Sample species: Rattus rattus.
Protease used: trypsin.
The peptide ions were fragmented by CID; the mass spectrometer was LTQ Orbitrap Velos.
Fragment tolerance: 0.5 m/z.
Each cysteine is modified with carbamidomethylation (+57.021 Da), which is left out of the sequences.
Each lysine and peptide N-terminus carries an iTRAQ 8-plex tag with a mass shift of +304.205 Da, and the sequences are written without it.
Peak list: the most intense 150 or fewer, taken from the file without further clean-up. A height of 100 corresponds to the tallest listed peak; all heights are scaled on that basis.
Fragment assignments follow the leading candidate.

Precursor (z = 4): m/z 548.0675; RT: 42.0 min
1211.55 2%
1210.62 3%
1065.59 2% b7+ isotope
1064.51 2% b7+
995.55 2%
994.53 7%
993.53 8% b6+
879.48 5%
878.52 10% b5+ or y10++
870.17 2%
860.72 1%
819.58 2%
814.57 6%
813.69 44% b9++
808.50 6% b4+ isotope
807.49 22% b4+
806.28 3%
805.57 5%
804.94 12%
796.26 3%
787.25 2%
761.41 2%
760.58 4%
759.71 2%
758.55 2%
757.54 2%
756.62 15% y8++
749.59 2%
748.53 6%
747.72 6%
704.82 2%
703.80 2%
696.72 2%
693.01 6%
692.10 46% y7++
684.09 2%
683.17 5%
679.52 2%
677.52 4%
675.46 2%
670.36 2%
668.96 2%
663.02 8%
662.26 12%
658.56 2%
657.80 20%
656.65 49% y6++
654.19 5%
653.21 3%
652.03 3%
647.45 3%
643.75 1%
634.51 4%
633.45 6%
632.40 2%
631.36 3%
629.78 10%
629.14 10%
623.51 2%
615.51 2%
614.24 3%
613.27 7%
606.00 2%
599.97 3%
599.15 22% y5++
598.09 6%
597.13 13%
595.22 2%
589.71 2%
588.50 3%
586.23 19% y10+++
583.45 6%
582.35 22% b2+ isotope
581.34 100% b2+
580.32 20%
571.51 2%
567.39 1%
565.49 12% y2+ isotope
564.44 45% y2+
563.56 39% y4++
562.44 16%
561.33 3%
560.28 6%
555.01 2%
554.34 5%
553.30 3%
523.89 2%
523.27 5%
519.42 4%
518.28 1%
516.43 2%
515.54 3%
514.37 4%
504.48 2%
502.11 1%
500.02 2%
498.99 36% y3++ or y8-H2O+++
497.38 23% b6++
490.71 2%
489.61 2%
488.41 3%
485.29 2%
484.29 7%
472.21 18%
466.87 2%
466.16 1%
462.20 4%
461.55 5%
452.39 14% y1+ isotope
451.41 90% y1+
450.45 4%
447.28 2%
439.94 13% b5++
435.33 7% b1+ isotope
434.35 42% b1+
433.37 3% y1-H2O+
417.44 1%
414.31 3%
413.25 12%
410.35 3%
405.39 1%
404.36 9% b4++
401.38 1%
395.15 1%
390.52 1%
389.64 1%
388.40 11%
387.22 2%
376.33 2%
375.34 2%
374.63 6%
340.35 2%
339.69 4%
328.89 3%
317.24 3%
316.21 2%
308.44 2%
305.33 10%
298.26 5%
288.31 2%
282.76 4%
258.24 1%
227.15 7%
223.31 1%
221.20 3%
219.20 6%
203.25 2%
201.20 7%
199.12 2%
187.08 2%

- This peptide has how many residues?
  It has 11 residues.

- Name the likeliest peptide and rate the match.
  EFPEADAEKLK (confident, 99%)